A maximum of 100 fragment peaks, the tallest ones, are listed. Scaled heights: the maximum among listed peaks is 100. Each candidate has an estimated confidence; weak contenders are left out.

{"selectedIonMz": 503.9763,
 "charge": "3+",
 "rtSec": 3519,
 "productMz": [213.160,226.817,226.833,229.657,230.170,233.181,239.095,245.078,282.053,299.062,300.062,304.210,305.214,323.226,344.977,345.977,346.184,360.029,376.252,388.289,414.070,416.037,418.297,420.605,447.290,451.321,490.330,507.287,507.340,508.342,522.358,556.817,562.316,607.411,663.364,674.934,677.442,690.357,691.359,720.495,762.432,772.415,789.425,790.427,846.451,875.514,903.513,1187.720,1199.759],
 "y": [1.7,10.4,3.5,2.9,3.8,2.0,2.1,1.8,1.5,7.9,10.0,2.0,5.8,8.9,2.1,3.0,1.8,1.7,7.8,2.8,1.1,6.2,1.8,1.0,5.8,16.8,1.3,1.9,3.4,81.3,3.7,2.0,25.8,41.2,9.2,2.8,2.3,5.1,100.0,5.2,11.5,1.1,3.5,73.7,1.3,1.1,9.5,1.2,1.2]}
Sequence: (tmtpro)-AADEVIVGK(tmtpro)
Match confidence: confident
PTMs: a TMTpro tag on the N-terminus and a TMTpro tag on K9 | Chemical formula: C55[13C]14H118N12[15N]4O20 | Calculated mass: 1508.9059 Da | Precursor mass error: +0.7 ppm | Protein: Fumarate hydratase class II (fumC, Q6MNE0) | Residues: 79-87
Matched peaks: 691.359 (b4), 508.342 (y2), 790.427 (b5), 607.411 (y3), 562.316 (b3), 451.321 (y1), 762.432 (a5), 903.513 (b6), 663.364 (a4), 376.252 (b1), 447.290 (b2), 305.214 (whole tag), 720.495 (y4), 304.210 (y3^2), 245.078 (internal DE), 213.160 (internal VI), 490.330 (y2-H2O), 772.415 (b5-H2O), 875.514 (a6)

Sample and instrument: Species: Bdellovibrio bacteriovorus HD100. Sample details: strain: HD100 and K-12 MG1655; material: cell pellet; genotype: wild type; medium: Ca/HEPES buffer. enzyme=trypsin. MS/MS acquired on Orbitrap Fusion Lumos.